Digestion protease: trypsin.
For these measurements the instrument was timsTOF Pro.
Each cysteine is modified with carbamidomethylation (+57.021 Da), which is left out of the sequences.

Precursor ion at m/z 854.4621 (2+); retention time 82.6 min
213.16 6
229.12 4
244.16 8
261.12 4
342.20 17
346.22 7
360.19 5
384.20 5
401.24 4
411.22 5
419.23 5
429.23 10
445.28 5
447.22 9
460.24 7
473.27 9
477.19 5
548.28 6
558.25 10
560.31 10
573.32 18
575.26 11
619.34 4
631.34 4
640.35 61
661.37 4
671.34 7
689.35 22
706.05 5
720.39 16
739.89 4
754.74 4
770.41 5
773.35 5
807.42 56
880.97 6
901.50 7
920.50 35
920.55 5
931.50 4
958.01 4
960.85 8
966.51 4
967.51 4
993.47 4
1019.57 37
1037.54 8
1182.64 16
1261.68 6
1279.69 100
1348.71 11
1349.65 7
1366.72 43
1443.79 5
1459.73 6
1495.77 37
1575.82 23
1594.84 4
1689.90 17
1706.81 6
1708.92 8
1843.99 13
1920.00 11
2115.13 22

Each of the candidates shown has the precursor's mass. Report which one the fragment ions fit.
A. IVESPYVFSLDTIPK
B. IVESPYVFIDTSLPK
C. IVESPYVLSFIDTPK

IVESPYVLSFIDTPK, choice C.

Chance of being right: 99%
Fragment matches: 213.16 b2, 229.12 internal-VE, 244.16 y2, 261.12 internal-PY, 342.20 b3, 360.19 internal-PYV, 401.24 a4, 411.22 b4-18, 429.23 b4, 447.22 internal-SPYV, 460.24 y4, 473.27 internal-PYVL, 477.19 internal-ESPY, 573.32 y5, 631.34 y11-18^2+, 640.35 y11^2+, 671.34 b6-18, 689.35 b6, 720.39 y6, 770.41 b7-18, 807.42 y7, 901.50 b8, 920.50 y8, 1019.57 y9, 1182.64 y10, 1261.68 y11-18, 1279.69 y11, 1348.71 y12-18, 1366.72 y12, 1495.77 y13, 1594.84 y14